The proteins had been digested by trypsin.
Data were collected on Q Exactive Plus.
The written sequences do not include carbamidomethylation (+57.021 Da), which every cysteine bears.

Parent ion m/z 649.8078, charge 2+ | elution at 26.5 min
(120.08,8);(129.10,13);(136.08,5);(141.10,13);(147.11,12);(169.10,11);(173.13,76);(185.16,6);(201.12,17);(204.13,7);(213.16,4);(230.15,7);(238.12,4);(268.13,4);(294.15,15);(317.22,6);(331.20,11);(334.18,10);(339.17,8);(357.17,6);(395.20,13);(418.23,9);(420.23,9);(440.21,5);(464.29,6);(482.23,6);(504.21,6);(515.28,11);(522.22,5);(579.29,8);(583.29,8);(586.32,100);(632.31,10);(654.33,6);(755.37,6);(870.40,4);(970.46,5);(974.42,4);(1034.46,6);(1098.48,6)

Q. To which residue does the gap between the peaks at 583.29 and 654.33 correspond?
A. Measured gap 71.04 versus residue mass 71.04: a match to alanine (A).

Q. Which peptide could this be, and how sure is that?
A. SINNDTAYCIK (99%)

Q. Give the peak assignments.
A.
ion	m/z
y1	147.11
y3	420.23
y4	583.29
y5	654.33
y6	755.37
y7	870.40
b2	201.12
y1-H2O	129.10
a2	173.13
immonium Y	136.08

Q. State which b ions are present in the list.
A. b2.

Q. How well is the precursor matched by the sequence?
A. The error is +2.9 ppm relative to the theoretical m/z of 649.8059.

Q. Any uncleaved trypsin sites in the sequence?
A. The peptide contains none.